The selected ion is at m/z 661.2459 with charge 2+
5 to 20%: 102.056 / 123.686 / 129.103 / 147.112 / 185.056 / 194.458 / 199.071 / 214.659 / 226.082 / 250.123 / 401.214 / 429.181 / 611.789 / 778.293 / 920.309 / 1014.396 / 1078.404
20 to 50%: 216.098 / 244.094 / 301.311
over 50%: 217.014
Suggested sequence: NEGQDAM[Oxidation]M[Oxidation]YCK
Estimated probability: 0.99
Next best: -
Modified residues: oxidation on M7 and oxidation on M8; Formula: C51H80N14O21S3; Calculated mass: 1320.4785 Da; Error: -0.9 ppm; Explained intensity: 41%; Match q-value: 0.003; Source protein: Neuroplastin (Nptn, P97300); Position in protein: 249-259; Protein's organism: Mus musculus; Order taken from the database: N1-E2, G3-Q4, A6-Y9
Ion assignments:
imm E	102.06
y1-18	129.10
y1	147.11
a2	216.10
b2-18	226.08
b2	244.09
y2	250.12
b4	429.18
y6	778.29
y9	1078.40

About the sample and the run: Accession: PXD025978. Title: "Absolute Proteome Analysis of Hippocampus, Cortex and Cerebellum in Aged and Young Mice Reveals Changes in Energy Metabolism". The sample under study is from Mus musculus. Protein digestion was performed with trypsin. Instrument: Q Exactive HF (fragmentation by HCD).